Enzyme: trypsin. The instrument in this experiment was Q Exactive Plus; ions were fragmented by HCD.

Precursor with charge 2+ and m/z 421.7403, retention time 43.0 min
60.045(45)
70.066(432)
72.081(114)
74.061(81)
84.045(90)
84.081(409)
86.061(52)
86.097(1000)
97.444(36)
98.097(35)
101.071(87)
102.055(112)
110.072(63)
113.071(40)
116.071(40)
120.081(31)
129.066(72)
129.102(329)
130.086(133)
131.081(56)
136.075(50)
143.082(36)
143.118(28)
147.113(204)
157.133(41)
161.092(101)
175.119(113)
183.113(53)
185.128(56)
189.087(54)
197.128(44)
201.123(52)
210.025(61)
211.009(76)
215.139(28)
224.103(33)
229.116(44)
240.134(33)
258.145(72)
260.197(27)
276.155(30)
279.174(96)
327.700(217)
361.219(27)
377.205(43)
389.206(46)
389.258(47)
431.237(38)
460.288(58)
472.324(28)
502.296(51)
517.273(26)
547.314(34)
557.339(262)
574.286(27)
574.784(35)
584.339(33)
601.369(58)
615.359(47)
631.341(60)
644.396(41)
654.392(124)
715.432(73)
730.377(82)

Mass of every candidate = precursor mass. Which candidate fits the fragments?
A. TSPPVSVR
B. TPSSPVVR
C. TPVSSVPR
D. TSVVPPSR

A

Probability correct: 99%
Fragment matches:
60.045 → immonium S
70.066 → immonium P
72.081 → immonium V
74.061 → a1
161.092 → a2
175.119 → y1
189.087 → b2
258.145 → a3
279.174 → y5(2+)
327.700 → y6(2+)
361.219 → y3
460.288 → y4
557.339 → y5
654.392 → y6